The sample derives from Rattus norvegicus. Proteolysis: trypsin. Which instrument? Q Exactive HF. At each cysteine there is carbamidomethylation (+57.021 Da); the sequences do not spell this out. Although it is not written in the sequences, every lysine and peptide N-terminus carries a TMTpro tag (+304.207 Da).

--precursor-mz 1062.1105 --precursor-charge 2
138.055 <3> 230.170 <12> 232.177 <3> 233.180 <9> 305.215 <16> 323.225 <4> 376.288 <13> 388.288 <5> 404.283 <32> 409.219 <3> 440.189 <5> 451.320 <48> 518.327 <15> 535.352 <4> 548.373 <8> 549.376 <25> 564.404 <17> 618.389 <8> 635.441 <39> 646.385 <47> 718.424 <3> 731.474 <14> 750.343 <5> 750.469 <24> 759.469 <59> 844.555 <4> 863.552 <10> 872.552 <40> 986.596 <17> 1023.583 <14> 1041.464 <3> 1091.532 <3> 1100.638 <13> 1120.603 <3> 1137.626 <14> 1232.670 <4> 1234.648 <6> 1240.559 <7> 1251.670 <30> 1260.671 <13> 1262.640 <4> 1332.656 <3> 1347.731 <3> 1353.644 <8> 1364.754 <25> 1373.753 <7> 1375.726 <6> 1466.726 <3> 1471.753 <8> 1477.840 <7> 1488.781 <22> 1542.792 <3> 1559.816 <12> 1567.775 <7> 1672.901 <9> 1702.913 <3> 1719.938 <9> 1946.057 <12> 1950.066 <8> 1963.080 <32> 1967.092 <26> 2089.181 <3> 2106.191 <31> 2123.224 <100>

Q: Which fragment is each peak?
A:
451.32  y1+ +K
564.40  y2+ +L
635.44  y3+ +A
750.47  y4+ +D
863.55  y5+ +I
1023.58  y6+ +C
1137.63  y7+ +N
1251.67  y8+ +N
1364.75  y9+ +I
1477.84  y10+ +I
1719.94  y12+ +NQ
404.28  b1+ +V
518.33  b2+ +N
646.39  b3+ +Q
759.47  b4+ +I
872.55  b5+ +I
986.60  b6+ +N
1100.64  b7+ +N
1260.67  b8+ +C
1373.75  b9+ +I
1488.78  b10+ +D
1559.82  b11+ +A
1672.90  b12+ +L
1120.60  y7-NH3+
1234.65  y8-NH3+
1347.73  y9-NH3+
1702.91  y12-NH3+
1471.75  b10-NH3+
1542.79  b11-NH3+
376.29  a1+
618.39  a3+
731.47  a4+
844.56  a5+
1232.67  a8+
2123.22  p+
305.22  whole tag

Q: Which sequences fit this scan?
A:
- VNQIINNCIDALK (confident)

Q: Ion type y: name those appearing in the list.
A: y1, y2, y3, y4, y5, y6, y7, y8, y9, y10 and y12.

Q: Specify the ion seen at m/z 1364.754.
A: What appears at m/z 1364.754 is y9+, namely the last 9 residues (INNCIDALK), charge 1+.